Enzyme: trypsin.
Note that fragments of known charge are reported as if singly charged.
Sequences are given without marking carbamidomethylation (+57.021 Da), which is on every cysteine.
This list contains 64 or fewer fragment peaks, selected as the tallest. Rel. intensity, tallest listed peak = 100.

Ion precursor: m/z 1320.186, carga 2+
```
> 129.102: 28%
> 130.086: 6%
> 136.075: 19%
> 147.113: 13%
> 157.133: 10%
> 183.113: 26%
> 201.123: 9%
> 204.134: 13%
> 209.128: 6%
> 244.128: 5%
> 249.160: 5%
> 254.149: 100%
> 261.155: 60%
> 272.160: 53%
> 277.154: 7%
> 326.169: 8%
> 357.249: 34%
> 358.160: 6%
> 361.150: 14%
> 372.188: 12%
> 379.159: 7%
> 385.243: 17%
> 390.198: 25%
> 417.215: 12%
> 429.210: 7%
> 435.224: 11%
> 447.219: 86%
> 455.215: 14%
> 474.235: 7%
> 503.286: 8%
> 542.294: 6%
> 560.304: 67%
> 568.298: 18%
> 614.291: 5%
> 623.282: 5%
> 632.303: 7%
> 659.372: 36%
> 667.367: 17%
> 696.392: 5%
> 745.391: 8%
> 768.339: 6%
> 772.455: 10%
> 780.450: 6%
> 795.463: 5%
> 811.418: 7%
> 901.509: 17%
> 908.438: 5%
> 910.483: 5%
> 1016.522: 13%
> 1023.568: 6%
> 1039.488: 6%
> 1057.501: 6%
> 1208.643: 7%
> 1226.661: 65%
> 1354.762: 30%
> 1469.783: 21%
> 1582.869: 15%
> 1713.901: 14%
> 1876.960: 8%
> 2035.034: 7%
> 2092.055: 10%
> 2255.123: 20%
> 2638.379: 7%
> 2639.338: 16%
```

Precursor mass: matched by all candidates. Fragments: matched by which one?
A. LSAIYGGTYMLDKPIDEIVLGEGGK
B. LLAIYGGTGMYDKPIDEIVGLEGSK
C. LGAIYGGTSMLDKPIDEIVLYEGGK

Option A. Matched b and y fragment ions: 22 for A, 1 for B and 5 for C.

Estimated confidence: 99%
Peak assignments: {"y1-H2O": 129.10, "y1-NH3": 130.09, "imm(Y)": 136.08, "y1": 147.11, "b2-H2O": 183.11, "b2": 201.12, "y2": 204.13, "y3-NH3": 244.13, "int IY-CO": 249.16, "b3-H2O": 254.15, "y3": 261.16, "b3": 272.16, "int IY": 277.15, "int PID": 326.17, "a4": 357.25, "int IDE": 358.16, "y4-H2O": 372.19, "int YGGT": 379.16, "b4": 385.24, "y4": 390.20, "y5-H2O": 429.21, "int SAIY": 435.22, "y5": 447.22, "int PIDE": 455.22, "y6-H2O": 542.29, "y6": 560.30, "int PIDEI": 568.30, "y7": 659.37, "int PIDEIV": 667.37, "b8-H2O": 745.39, "y8": 772.46, "y10": 1016.52, "b10-H2O": 1039.49, "b10": 1057.50, "y12-H2O": 1208.64, "y12": 1226.66, "y13": 1354.76, "y14": 1469.78, "y15": 1582.87, "y16": 1713.90, "y17": 1876.96, "y19": 2035.03, "y20": 2092.06, "y21": 2255.12}